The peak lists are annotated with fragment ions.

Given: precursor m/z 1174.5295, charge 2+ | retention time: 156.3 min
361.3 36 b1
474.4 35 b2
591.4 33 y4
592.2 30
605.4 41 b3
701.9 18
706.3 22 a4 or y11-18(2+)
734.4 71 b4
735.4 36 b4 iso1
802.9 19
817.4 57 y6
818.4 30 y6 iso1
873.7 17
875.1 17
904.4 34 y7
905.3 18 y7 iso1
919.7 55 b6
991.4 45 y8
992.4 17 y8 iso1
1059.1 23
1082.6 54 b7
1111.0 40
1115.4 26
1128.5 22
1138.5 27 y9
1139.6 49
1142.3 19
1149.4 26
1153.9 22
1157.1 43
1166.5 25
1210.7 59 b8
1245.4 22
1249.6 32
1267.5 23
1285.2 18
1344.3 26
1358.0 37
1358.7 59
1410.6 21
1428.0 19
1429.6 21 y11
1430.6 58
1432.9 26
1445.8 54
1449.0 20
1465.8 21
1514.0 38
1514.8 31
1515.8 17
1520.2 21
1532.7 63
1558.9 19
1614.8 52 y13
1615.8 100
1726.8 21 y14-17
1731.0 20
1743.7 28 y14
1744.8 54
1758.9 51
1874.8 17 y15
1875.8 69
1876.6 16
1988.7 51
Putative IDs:
1) [TMT6plex]-MIMEGQYQFSSPEWDDR, 99%
Calculated mass: 2347.0452 Da
Share of listed intensity explained: 37%
Bonds covered: 11 of 16
Protein match: Phosphorylase b kinase gamma catalytic chain, liver/testis isoform (PHKG2, P15735)
Residues: 244-260
Taxon: Homo sapiens
Precursor neutral mass: 2347.044 Da
Order not fixed by the main ion series: G5-Q6, P12-E13, W14-R17

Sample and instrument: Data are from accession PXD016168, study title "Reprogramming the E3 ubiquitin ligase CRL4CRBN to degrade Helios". The sample originates from Homo sapiens. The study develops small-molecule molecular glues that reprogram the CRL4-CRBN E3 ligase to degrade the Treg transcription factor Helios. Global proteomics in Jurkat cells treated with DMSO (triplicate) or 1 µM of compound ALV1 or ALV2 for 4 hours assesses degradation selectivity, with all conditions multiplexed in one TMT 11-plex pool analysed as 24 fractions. Experimental condition: run type: fraction series; strain: Jurkat; material: cells; health: T-cell acute lymphoblastic leukemia cell line; time: 4 hours; tmt channels: vehicle (DMSO) x3, ALV1 1 µM, ALV2 1 µM; fraction: 14. Digestion: trypsin. Peptides were fragmented with CID and the spectra were recorded on Orbitrap Fusion Lumos. Fragment tolerance: 0.5 m/z.